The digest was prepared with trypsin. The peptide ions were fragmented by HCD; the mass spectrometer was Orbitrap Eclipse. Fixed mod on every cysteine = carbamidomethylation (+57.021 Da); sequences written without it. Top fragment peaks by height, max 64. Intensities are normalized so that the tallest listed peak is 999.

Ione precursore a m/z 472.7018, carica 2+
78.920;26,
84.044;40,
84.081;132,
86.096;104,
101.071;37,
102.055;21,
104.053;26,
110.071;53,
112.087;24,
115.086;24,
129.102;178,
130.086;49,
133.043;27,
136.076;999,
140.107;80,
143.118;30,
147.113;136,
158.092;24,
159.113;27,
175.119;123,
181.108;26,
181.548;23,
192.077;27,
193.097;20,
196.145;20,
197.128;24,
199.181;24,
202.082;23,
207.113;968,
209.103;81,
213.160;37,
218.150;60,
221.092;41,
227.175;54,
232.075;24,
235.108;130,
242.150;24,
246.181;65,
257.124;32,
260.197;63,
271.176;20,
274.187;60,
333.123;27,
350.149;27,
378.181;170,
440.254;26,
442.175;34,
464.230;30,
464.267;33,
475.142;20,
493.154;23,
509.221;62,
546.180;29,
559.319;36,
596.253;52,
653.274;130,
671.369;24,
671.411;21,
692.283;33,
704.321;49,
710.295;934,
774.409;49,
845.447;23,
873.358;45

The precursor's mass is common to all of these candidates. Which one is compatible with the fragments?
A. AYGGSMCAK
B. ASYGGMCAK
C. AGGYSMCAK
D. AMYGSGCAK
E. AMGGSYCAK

The peptide is AYGGSMCAK (A). Matched b and y ions per candidate: 9 for A, 5 for B, 6 for C, 4 for D and 4 for E.

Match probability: 99%
Identified fragments: 84.08: K-NH3 immonium; 104.05: M immonium; 129.10: y1-H2O; 130.09: y1-NH3; 133.04: C(cam) immonium; 136.08: Y immonium; 147.11: y1; 193.10: internal YG-CO; 202.08: internal GGS; 207.11: a2; 218.15: y2; 221.09: internal YG; 232.08: internal CA; 235.11: b2; 333.12: internal GGSM; 378.18: y3; 509.22: y4; 596.25: y5; 653.27: y6; 692.28: y7-H2O; 710.30: y7; 873.36: y8